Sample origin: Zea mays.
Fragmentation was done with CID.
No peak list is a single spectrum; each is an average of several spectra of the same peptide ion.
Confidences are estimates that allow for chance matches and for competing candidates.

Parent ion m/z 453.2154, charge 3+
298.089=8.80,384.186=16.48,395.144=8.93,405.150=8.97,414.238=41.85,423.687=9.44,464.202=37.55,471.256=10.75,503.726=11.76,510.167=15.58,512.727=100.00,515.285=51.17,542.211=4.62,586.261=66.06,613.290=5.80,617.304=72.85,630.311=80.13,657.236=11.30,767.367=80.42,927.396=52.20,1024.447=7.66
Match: SVFPC(cam)HDTPAAR, 0.99
Modifications: carbamidomethylation on C5; Formula: C58H88N18O18S; Calculated mass: 1356.6245 Da; Cleavages seen: 7 of 11; Stretches of unproven order: S1-V2, P9-R12
Ion assignments: 414.238 -> y4, 515.285 -> y5 +T, 630.311 -> y6 +D, 767.367 -> y7 +H, 384.186 -> y7++, 927.396 -> y8 +C(cam), 464.202 -> y8++, 1024.447 -> y9 +P, 512.727 -> y9++, 586.261 -> y10++ +F, 613.290 -> y6-NH3, 503.726 -> y9-H2O++, 298.089 -> internal C(cam)H, 395.144 -> internal PC(cam)H, 405.150 -> internal FPC(cam), 510.167 -> internal PC(cam)HD, 542.211 -> internal FPC(cam)H